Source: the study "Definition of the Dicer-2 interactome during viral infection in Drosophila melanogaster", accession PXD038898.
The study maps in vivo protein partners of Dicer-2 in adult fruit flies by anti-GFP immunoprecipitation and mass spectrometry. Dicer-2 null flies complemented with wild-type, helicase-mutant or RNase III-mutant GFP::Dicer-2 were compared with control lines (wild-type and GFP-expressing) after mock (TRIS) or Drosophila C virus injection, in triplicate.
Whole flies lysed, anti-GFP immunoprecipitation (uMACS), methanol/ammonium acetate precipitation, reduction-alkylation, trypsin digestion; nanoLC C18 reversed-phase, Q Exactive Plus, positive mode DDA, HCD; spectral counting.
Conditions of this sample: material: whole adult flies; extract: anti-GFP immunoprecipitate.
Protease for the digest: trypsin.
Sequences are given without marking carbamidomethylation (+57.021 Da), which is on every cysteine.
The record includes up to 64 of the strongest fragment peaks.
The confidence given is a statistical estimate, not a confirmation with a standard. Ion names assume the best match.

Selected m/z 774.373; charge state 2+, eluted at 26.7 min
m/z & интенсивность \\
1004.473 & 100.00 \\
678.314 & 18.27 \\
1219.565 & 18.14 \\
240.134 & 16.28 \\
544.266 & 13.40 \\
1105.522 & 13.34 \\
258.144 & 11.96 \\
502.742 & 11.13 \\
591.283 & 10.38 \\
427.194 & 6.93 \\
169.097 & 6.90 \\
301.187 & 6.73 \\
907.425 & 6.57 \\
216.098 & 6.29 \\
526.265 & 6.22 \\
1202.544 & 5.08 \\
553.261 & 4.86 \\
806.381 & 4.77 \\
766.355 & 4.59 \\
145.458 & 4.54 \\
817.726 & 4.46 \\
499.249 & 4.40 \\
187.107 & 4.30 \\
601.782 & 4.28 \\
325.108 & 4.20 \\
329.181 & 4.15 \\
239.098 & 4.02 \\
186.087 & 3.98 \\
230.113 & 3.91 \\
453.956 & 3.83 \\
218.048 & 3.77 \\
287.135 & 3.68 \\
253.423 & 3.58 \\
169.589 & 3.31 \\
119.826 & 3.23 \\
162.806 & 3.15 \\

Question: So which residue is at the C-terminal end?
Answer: Arginine, symbol R.

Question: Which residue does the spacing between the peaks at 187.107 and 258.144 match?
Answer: The two peaks differ by 71.037; this matches alanine (A), residue mass 71.037.

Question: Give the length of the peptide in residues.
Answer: Its length is 15 residues.

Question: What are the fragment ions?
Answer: y5 591.283, y6 +S 678.314, y7 +Q 806.381, y8 +T 907.425, y9 +P 1004.473, y9++ 502.742, y10 +T 1105.522, y10++ 553.261, y11 +N 1219.565, b2 +VS 187.107, b3 +A 258.144, b4 +A 329.181, b6 +NT 544.266, y11-NH3 1202.544, b2-H2O 169.097, b3-H2O 240.134, b6-H2O 526.265, a4 301.187, internal-AN 186.087, internal-NT 216.098, internal-TQ 230.113, internal-ANT 287.135

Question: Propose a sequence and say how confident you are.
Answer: VSAANTPTQSSSNQR, 99%

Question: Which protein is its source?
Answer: MIP05850p (lap-RB, C1C3H4), residues 298 to 312 (shared; other genes: 1).

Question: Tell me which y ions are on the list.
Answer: y5, y6, y7, y8, y9, y10 and y11.

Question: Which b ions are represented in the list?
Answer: b2, b3, b4 and b6.

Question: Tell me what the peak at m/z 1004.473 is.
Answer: The ion observed at m/z 1004.473 is y9. It represents the last 9 residues (PTQSSSNQR), charge 1+.